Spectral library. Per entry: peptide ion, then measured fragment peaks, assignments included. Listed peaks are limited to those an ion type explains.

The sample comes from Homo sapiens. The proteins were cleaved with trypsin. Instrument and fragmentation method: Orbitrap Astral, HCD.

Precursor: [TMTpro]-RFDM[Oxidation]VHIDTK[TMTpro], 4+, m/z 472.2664
x: 110.071; abundance: 100.0; label: immonium H / x: 120.080; abundance: 6.0; label: immonium F / x: 305.214; abundance: 16.0; label: cleaved tag / x: 362.208; abundance: 28.8; label: b3++ / x: 369.527; abundance: 5.9; label: b6+++
x: 435.725; abundance: 18.6; label: b4++ / x: 450.263; abundance: 8.2; label: y5-H2O++ / x: 451.318; abundance: 43.4; label: y1 / x: 456.265; abundance: 8.9; label: precursor-CH4SO++++ / x: 456.516; abundance: 8.3; label: precursor-CH4SO++++ isotope
x: 459.272; abundance: 6.3; label: y5++ / x: 485.262; abundance: 8.4; label: b5++ / x: 534.355; abundance: 8.0; label: y2-H2O / x: 552.367; abundance: 35.1; label: y2 / x: 553.787; abundance: 32.0; label: b6++
x: 649.384; abundance: 8.5; label: y3-H2O / x: 667.391; abundance: 35.9; label: y3 / x: 706.386; abundance: 3.5; label: b3-NH3 / x: 723.409; abundance: 5.2; label: b3 / x: 780.475; abundance: 6.4; label: y4
Match probability: 0.99

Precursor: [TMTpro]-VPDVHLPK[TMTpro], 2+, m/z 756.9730
x: 110.071; abundance: 10.7; label: immonium H / x: 213.087; abundance: 1.9; label: int. PD / x: 237.135; abundance: 3.0; label: int. VH / x: 251.149; abundance: 8.2; label: int. HL / x: 305.214; abundance: 19.2; label: cleaved tag
x: 312.154; abundance: 3.7; label: int. PDV / x: 350.218; abundance: 1.7; label: int. VHL / x: 352.161; abundance: 1.9; label: int. DVH / x: 376.287; abundance: 30.5; label: a1 / x: 404.282; abundance: 61.6; label: b1
x: 449.214; abundance: 16.0; label: int. PDVH / x: 451.320; abundance: 15.1; label: y1 / x: 548.371; abundance: 100.0; label: y2 / x: 555.340; abundance: 2.4; label: y7++ / x: 562.297; abundance: 12.1; label: int. PDVHL
x: 616.361; abundance: 22.2; label: b3 / x: 643.449; abundance: 1.3; label: y3-H2O / x: 661.453; abundance: 18.9; label: y3 / x: 687.433; abundance: 4.0; label: a4 / x: 715.432; abundance: 8.8; label: b4
x: 798.517; abundance: 6.4; label: y4 / x: 824.495; abundance: 1.7; label: a5 / x: 852.484; abundance: 17.3; label: b5 / x: 897.582; abundance: 4.7; label: y5 / x: 937.583; abundance: 4.4; label: a6
x: 965.573; abundance: 12.9; label: b6 / x: 1109.672; abundance: 5.0; label: y7
Match probability: 0.99

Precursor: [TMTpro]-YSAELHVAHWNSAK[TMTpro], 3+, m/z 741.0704
x: 110.071; abundance: 73.6; label: immonium H / x: 401.200; abundance: 6.5; label: int. SAEL / x: 445.228; abundance: 10.5; label: int. HVAH / x: 446.741; abundance: 13.7; label: y5-NH3++ / x: 451.317; abundance: 25.8; label: y1
x: 479.259; abundance: 7.7; label: int. ELHV / x: 503.268; abundance: 44.7; label: b6++ / x: 552.804; abundance: 23.5; label: b7++ / x: 579.311; abundance: 5.9; label: b8-H2O++ / x: 608.837; abundance: 9.4; label: y8++
x: 609.388; abundance: 10.8; label: y3 / x: 723.428; abundance: 17.9; label: y4 / x: 755.390; abundance: 24.9; label: b4 / x: 841.908; abundance: 19.9; label: b12-NH3++ / x: 868.470; abundance: 100.0; label: b5
x: 892.482; abundance: 8.3; label: y5-NH3 / x: 909.514; abundance: 47.5; label: y5 / x: 977.540; abundance: 13.1; label: a6 / x: 987.506; abundance: 9.8; label: b6-H2O / x: 1005.526; abundance: 16.6; label: b6
x: 1104.608; abundance: 14.6; label: b7 / x: 1117.607; abundance: 24.9; label: y7
Match probability: 0.99

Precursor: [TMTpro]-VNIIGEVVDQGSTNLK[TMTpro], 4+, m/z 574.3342
x: 286.139; abundance: 11.9; label: int. GEV / x: 305.213; abundance: 9.1; label: cleaved tag / x: 404.285; abundance: 19.2; label: b1 / x: 451.320; abundance: 100.0; label: y1 / x: 518.325; abundance: 44.9; label: b2
x: 526.305; abundance: 10.3; label: y7++ / x: 546.391; abundance: 7.6; label: y2-H2O / x: 564.408; abundance: 8.6; label: y2 / x: 603.411; abundance: 9.7; label: a3 / x: 631.407; abundance: 75.4; label: b3
x: 779.500; abundance: 13.7; label: y4 / x: 866.531; abundance: 15.1; label: y5 / x: 880.503; abundance: 6.5; label: y14-NH3++ / x: 923.551; abundance: 7.1; label: y6
Match probability: 0.99

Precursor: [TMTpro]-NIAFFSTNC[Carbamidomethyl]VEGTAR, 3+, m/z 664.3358
x: 112.087; abundance: 1.8; label: immonium R-NH3 / x: 120.081; abundance: 100.0; label: immonium F / x: 158.092; abundance: 2.7; label: y1-NH3 / x: 175.119; abundance: 11.8; label: y1 / x: 207.112; abundance: 2.0; label: int. FS-CO
x: 216.098; abundance: 1.8; label: int. TN / x: 217.096; abundance: 2.2; label: int. FS-H2O / x: 229.128; abundance: 3.4; label: y2-NH3 / x: 232.111; abundance: 3.1; label: int. C[Carbamidomethyl]V-CO / x: 235.107; abundance: 2.2; label: int. FS
x: 246.156; abundance: 5.0; label: y2 / x: 260.105; abundance: 2.2; label: int. C[Carbamidomethyl]V / x: 267.149; abundance: 4.8; label: int. FF-CO / x: 275.080; abundance: 3.2; label: int. NC[Carbamidomethyl] / x: 295.143; abundance: 3.0; label: int. FF
x: 305.215; abundance: 1.4; label: cleaved tag / x: 329.193; abundance: 1.3; label: y3-H2O / x: 347.203; abundance: 2.0; label: y3 / x: 364.165; abundance: 4.1; label: int. FFS-H2O / x: 374.149; abundance: 1.8; label: int. NC[Carbamidomethyl]V
x: 376.127; abundance: 1.4; label: int. TNC[Carbamidomethyl] / x: 382.173; abundance: 1.2; label: int. FFS / x: 386.212; abundance: 1.1; label: y4-H2O / x: 387.198; abundance: 2.4; label: y4-NH3 / x: 391.264; abundance: 1.4; label: a1
x: 404.225; abundance: 24.9; label: y4 / x: 419.257; abundance: 26.1; label: b1 / x: 504.346; abundance: 10.3; label: a2 / x: 515.259; abundance: 3.5; label: y5-H2O / x: 516.243; abundance: 2.0; label: y5-NH3
x: 532.341; abundance: 45.8; label: b2 / x: 533.268; abundance: 24.3; label: y5 / x: 575.385; abundance: 3.7; label: a3 / x: 603.379; abundance: 71.4; label: b3 / x: 632.335; abundance: 18.1; label: y6
x: 658.332; abundance: 2.8; label: precursor-H2O+++ / x: 722.452; abundance: 11.2; label: a4 / x: 750.447; abundance: 52.8; label: b4 / x: 774.356; abundance: 1.8; label: y7-H2O / x: 775.345; abundance: 1.3; label: y7-NH3
x: 792.366; abundance: 17.6; label: y7 / x: 869.518; abundance: 3.0; label: a5 / x: 889.382; abundance: 4.0; label: y8-NH3 / x: 897.519; abundance: 7.0; label: b5 / x: 906.409; abundance: 18.6; label: y8
x: 966.537; abundance: 2.9; label: b6-H2O / x: 984.549; abundance: 2.4; label: b6 / x: 990.433; abundance: 1.8; label: y9-NH3 / x: 1007.458; abundance: 11.2; label: y9 / x: 1076.482; abundance: 2.3; label: y10-H2O
x: 1077.463; abundance: 3.9; label: y10-NH3 / x: 1094.488; abundance: 17.9; label: y10 / x: 1223.539; abundance: 1.1; label: y11-H2O / x: 1224.536; abundance: 1.4; label: y11-NH3 / x: 1241.557; abundance: 7.2; label: y11
x: 1388.629; abundance: 4.1; label: y12
Match probability: 0.99